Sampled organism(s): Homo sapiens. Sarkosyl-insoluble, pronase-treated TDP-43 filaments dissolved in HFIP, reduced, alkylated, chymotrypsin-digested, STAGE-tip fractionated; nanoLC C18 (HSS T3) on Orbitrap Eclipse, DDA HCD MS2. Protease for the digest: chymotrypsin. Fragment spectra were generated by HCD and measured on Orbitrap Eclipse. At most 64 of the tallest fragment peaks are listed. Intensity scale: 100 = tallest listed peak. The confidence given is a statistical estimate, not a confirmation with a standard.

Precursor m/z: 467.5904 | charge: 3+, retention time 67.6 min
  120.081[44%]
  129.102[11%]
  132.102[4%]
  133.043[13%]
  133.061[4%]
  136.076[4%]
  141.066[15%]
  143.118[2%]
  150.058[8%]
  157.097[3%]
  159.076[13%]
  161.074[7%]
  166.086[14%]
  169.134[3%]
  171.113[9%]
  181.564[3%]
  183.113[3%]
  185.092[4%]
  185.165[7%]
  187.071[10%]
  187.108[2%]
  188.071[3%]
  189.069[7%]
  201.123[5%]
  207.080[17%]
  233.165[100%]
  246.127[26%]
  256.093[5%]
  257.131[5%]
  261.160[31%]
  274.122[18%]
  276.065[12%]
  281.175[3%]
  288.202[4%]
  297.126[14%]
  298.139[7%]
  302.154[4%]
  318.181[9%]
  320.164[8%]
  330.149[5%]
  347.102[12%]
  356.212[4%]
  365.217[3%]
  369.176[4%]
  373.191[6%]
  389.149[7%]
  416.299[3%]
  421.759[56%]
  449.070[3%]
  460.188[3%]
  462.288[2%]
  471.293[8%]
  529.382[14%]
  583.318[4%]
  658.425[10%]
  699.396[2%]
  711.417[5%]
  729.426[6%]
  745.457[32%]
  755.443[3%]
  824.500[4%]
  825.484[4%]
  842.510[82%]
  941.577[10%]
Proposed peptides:
#1 ADC(+57.02)LVPSEIRKL, probability 0.99
Molecular formula: C60H105N17O19S; Explained intensity: 40%; Bond coverage: 9 of 11; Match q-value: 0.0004; Protein: Septin-5 (SEPTIN5, Q99719); Residues: 191-202; Taxon: Homo sapiens; Observed mass: 1399.749 Da; Order not shown by the fragments: A1-D2, R10-K11
Ion assignments:
132.10 y1
133.04 immonium C(cam)
159.08 a2
187.07 b2
347.10 b3
373.19 internal-C(+57.02)LV
389.15 internal-DC(+57.02)L
416.30 y3
421.76 y7²⁺
460.19 b4
462.29 y8-H2O²⁺
471.29 y8²⁺
529.38 y4
583.32 internal-PSEIR
658.43 y5
711.42 internal-PSEIRK
745.46 y6
824.50 y7-H2O
825.48 y7-NH3
842.51 y7
941.58 y8